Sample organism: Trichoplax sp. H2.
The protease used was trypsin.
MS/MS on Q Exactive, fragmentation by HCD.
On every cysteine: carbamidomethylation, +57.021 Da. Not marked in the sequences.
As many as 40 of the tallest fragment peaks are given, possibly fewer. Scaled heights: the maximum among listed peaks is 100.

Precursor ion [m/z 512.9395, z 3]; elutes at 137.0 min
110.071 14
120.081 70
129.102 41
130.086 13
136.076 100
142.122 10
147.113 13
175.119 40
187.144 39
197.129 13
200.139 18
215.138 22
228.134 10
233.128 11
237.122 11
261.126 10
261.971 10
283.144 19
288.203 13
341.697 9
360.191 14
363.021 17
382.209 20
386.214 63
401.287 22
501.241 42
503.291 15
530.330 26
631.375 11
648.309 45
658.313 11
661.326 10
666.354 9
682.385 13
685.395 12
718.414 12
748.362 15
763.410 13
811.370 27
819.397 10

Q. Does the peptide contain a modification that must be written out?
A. The answer is no.

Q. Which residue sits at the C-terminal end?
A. R (arginine).

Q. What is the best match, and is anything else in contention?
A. FLREDSASTEILR
Probability: 99%

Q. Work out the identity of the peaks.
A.
* 120.081 = immonium F
* 175.119 = y_1
* 288.203 = y_2
* 401.287 = y_3
* 530.330 = y_4
* 631.375 = y_5
* 661.326 = b_5
* 718.414 = y_6
* 748.362 = b_6
* 819.397 = b_7

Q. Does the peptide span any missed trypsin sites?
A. 1; cleavage was missed after R3.

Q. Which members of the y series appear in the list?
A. y1, y2, y3, y4, y5 and y6.

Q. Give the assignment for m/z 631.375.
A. Peak at m/z 631.375, assigned y_5: the last 5 residues (TEILR), charge 1+.